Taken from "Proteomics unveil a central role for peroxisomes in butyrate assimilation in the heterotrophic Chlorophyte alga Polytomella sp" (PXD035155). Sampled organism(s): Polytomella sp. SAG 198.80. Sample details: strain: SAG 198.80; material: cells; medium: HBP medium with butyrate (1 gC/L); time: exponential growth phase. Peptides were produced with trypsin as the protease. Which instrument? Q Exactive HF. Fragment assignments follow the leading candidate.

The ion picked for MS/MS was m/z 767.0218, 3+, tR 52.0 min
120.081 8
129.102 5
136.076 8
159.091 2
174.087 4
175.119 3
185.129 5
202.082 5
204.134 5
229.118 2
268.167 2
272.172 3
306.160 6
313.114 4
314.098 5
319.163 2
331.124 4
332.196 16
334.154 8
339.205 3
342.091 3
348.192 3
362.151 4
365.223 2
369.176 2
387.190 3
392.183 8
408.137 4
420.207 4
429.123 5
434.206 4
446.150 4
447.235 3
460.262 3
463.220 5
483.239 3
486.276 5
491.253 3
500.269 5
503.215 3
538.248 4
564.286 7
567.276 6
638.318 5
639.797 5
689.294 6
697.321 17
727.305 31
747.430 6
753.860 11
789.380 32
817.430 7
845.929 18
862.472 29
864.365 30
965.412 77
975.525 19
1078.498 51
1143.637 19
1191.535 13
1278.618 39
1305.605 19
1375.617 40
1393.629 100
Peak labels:
204.134,y2 +GK
319.163,y3 +D
420.207,y4 +T
567.276,y5 +F
727.305,y6 +C(cam)
864.365,y7 +H
965.412,y8 +T
1078.498,y9 +L
1278.618,y11 +SL
1393.629,y12 +D
697.321,y12++
753.860,y13++ +I
789.380,y14++ +A
845.929,y15++ +L
202.082,b2 +NS
331.124,b3 +E
446.150,b4 +D
129.102,y1-H2O
1375.617,y12-H2O
313.114,b3-H2O
314.098,b3-NH3
429.123,b4-NH3
174.087,a2
185.129,internal-LA
229.118,internal-ID
348.192,internal-YLA
387.190,internal-AIDS
392.183,internal-DYL
408.137,internal-EDY
463.220,internal-DYLA
120.081,imm. F
136.076,imm. Y
Peptide matches:
- NSEDYLAIDSLLTHC(cam)FTDGK (99%)
Mods: carbamidomethylation on C15
Molecular formula: C99H151N25O36S
Monoisotopic mass: 2298.0474 Da
Precursor error: -1.7 ppm
Intensity explained: 71%
Backbone bonds with an ion: 16 of 19
Protein: Uncharacterized protein (PPAR00522_LOCUS7130, A0A7S0UW77)
Precursor neutral mass: 2298.044 Da